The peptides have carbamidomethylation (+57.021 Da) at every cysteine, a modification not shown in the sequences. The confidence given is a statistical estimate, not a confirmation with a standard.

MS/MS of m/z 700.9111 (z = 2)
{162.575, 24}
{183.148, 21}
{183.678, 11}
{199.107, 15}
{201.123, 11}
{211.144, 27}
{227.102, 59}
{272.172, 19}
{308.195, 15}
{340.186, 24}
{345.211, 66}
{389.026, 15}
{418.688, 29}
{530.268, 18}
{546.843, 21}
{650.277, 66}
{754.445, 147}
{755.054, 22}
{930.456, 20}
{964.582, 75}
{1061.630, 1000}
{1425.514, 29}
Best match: LPEPPLPAIQPTK
Chance of being right: 90%
Explained intensity: 83%
Protein match: Cordon-bleu protein-like 1b isoform X1 (cobll1b, A0A6P6Q0G9)
Neutral mass: 1399.808 Da
Peaks accounted for: y(3) at 345.211, y(7) at 754.445, y(9) at 964.582, y(10) at 1061.630, b(2) at 211.144, b(3) at 340.186, a(2) at 183.148, int(PT) at 199.107, int(PE) at 227.102, int(PPL) at 308.195

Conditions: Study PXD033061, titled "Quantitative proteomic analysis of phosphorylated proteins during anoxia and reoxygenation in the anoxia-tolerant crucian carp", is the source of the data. The sample was prepared from Carassius carassius. Conditions of this sample: material: brain; extract: phosphopeptides (TiO2 enrichment). Peptides were produced with trypsin as the protease. Measurements were performed with Q Exactive as the instrument.